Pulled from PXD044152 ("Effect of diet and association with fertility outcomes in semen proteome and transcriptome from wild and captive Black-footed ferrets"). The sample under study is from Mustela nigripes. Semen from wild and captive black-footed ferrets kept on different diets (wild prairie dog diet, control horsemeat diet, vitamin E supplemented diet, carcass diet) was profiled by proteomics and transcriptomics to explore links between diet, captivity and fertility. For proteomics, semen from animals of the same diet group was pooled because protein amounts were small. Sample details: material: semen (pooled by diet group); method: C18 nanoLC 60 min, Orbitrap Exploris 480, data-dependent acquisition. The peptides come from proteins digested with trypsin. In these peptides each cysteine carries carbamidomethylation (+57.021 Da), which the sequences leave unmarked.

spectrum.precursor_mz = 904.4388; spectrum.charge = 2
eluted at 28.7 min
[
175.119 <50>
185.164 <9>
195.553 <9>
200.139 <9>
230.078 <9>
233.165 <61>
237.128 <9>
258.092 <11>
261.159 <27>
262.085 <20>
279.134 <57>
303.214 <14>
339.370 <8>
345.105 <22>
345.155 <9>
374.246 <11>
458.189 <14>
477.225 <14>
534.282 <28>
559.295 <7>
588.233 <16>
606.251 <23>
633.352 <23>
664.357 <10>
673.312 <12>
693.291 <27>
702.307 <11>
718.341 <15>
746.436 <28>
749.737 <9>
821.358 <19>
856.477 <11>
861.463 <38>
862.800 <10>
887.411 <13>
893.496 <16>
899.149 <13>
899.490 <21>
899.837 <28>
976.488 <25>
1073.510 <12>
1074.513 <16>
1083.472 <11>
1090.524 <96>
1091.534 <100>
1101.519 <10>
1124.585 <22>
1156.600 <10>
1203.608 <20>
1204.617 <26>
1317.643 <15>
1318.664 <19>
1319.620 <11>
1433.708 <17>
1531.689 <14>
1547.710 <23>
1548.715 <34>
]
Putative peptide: FLDDNINDDIVCAKR
Probability correct: 0.99
Modified residues: only the fixed ones
Calculated monoisotopic mass: 1806.8570 Da
Matched intensity: 60%
Backbone bonds with an ion: 12 of 14
Measured neutral mass: 1806.863 Da
Residues the ladder does not order: F1-L2
Peak assignments:
175.119 → y1
200.139 → internal-AK
230.078 → internal-DN
233.165 → a2
261.159 → b2
303.214 → y2
345.105 → internal-DDN
374.246 → y3
458.189 → internal-LDDN
534.282 → y4
588.233 → b5-NH3
633.352 → y5
718.341 → b6
746.436 → y6
861.463 → y7
976.488 → y8
1073.510 → y9-NH3
1074.513 → y9-NH3 13C
1090.524 → y9
1091.534 → y9 13C
1203.608 → y10
1204.617 → y10 13C
1317.643 → y11
1547.710 → y13
1548.715 → y13 13C